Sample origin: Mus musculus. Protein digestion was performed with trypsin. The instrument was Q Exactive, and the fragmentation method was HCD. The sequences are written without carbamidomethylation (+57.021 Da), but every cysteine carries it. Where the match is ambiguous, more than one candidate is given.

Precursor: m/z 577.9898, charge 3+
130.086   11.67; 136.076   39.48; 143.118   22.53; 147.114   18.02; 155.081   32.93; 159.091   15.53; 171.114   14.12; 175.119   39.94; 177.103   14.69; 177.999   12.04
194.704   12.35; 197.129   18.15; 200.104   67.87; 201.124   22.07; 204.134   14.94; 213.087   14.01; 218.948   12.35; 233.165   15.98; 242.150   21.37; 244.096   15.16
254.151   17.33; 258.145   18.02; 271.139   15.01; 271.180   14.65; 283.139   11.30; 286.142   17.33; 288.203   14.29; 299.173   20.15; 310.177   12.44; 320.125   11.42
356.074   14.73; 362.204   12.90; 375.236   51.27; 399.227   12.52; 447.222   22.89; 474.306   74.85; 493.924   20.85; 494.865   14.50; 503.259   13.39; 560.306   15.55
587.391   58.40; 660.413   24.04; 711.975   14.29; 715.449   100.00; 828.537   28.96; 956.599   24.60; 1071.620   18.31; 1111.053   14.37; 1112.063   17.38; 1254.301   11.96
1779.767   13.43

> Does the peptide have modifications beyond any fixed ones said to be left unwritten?
No, none.

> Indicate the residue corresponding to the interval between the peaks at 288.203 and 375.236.
Here the gap is 87.033, a match for serine (S) with its residue mass of 87.032.

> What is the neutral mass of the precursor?
Evaluating 3 × (m/z − 1.00728) gives 1730.948 Da.

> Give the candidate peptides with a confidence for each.
GAAVASGFDGAIQLVSLR (0.99)

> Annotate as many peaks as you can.
- y_1, 175.12
- y_2, 288.20
- y_3, 375.24
- y_4, 474.31
- y_5, 587.39
- y_6, 715.45
- y_7, 828.54
- y_9, 956.60
- y_10, 1071.62
- b_3, 200.10
- b_4, 299.17
- y_2-NH3, 271.18
- int. AV-CO, 143.12
- int. AV, 171.11
- int. SL, 201.12
- int. IQ, 242.15
- int. DGA, 244.10
- int. VAS, 258.15
- int. GFD, 320.13

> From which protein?
Agrin (Agrn, A2ASQ1), residues 1663 to 1680.

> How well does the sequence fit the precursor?
With a calculated m/z of 577.9845, the error comes to +9.2 ppm.

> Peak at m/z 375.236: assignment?
That peak, m/z 375.236, is y_3: the last 3 residues (SLR), charge 1+.